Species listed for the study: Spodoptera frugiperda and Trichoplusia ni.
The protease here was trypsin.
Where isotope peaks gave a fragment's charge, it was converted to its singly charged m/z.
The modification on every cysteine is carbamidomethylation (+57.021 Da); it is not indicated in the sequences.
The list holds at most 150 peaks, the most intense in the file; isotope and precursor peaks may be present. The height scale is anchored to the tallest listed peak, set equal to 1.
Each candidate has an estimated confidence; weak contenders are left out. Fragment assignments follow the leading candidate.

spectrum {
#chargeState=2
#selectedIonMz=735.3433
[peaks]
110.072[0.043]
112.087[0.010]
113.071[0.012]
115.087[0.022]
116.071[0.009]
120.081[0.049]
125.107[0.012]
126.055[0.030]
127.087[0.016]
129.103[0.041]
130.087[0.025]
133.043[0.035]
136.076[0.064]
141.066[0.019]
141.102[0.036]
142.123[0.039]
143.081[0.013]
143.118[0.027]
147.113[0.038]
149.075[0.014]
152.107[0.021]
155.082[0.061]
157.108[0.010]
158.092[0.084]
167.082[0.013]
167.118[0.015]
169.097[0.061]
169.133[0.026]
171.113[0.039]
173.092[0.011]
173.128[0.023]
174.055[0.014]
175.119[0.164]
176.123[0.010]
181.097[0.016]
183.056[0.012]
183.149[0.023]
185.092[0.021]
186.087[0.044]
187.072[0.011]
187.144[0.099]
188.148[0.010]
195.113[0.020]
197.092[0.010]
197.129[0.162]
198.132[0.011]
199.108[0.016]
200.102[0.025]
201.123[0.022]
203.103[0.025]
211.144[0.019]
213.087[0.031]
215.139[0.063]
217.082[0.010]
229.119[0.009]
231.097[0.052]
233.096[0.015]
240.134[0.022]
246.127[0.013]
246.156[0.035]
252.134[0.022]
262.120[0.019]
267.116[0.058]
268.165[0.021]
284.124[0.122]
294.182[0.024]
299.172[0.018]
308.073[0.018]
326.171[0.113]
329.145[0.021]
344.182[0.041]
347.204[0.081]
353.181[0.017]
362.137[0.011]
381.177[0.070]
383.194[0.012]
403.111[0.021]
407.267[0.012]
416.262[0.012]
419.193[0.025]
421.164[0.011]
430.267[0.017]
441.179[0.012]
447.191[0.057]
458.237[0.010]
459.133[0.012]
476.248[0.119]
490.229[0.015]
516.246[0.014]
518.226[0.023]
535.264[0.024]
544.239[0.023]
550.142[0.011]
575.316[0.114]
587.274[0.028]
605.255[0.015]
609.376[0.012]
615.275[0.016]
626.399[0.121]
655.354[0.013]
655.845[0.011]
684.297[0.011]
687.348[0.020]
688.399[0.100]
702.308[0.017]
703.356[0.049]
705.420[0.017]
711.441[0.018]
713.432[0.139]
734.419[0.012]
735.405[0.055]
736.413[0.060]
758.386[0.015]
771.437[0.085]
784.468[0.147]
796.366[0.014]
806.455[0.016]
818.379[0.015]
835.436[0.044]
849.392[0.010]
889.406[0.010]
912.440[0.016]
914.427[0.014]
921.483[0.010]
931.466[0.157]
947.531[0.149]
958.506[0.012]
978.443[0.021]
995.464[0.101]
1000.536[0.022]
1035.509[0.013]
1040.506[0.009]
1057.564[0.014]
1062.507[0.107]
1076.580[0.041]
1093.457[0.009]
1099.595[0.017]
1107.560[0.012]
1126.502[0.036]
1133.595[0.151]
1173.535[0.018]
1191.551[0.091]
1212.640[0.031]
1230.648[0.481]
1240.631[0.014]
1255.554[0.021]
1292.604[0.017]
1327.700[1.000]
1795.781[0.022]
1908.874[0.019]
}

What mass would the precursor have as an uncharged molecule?
1468.672 Da, found by subtracting 1.00728 from the m/z and multiplying the difference by 2.

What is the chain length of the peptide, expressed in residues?
12 amino acid residues.

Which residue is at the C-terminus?
R, arginine.

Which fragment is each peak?
175.119  y1 +R
246.156  y2 +A
347.204  y3 +T
476.248  y4 +E
575.316  y5 +V
688.399  y6 +L
835.436  y7 +M[Oxidation]
995.464  y8 +C
1126.502  y9 +M
1255.554  y10 +E
215.139  b2 +LT
344.182  b3 +E
157.108  y1-H2O
158.092  y1-NH3
458.237  y4-H2O
771.437  y7-CH4SO
931.466  y8-CH4SO
978.443  y8-NH3
1062.507  y9-CH4SO
1191.551  y10-CH4SO
1292.604  y11-CH4SO
197.129  b2-H2O
326.171  b3-H2O
187.144  a2
362.137  internal TEM
112.087  immonium R-NH3
133.043  immonium C(cam)
176.123  y1 isotope
188.148  a2 isotope
198.132  b2-H2O isotope

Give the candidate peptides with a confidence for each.
1. LTEMCM[Oxidation]LVETAR [0.99]

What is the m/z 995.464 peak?
Ion: y8. m/z: 995.464. Corresponds to the last 8 residues (CMLVETAR), charge 1+.

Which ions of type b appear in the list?
b2 and b3.

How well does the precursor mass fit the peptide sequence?
The mass error is -0.2 ppm, as the calculated m/z is 735.3435.

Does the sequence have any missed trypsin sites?
Zero missed sites.